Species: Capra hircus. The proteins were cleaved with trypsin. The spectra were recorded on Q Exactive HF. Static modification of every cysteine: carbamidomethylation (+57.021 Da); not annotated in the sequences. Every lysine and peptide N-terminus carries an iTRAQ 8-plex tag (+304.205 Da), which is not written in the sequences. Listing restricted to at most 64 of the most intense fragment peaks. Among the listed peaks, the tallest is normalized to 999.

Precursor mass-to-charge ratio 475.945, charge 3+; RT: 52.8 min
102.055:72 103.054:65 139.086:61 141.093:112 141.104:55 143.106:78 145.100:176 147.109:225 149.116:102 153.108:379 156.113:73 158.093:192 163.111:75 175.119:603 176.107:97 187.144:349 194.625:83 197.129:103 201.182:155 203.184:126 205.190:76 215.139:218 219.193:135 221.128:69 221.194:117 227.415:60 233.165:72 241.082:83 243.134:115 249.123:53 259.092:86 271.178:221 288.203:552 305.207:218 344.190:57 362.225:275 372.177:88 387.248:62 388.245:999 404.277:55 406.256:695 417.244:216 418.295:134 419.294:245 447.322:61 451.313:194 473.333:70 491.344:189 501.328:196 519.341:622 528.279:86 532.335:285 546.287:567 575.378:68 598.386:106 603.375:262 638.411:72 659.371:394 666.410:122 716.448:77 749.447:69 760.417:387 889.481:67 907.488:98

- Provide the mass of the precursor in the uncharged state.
  The value is 1424.813 Da, the product of (m/z − 1.00728) and 3.

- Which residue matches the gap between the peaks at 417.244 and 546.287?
  The peaks are 129.043 apart, matching glutamate (E) with residue mass 129.043.

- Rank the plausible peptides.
  TLFTLEELR (confident, 99%)

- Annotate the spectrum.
  102.055 [immonium E], 158.093 [y(1)-NH3], 175.119 [y(1)], 187.144 [int. TL-CO], 197.129 [int. TL-H2O], 215.139 [int. TL], 221.128 [int. FT-CO], 241.082 [int. EE-H2O], 243.134 [int. LE], 249.123 [int. FT], 259.092 [int. EE], 271.178 [y(2)-NH3], 288.203 [y(2)], 372.177 [int. LEE], 406.256 [b(1)], 417.244 [y(3)], 491.344 [a(2)], 501.328 [b(2)-H2O], 519.341 [b(2)], 528.279 [y(4)-H2O], 546.287 [y(4)], 638.411 [a(3)], 659.371 [y(5)], 666.410 [b(3)], 749.447 [b(4)-H2O], 760.417 [y(6)], 889.481 [y(7)-H2O], 907.488 [y(7)]

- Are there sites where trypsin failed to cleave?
  No.

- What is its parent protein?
  Unconventional myosin-Id (A0A8C2RX76), residues 686 to 694 (other genes whose proteins hold it: 2).

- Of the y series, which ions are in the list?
  y1, y2, y3, y4, y5, y6 and y7.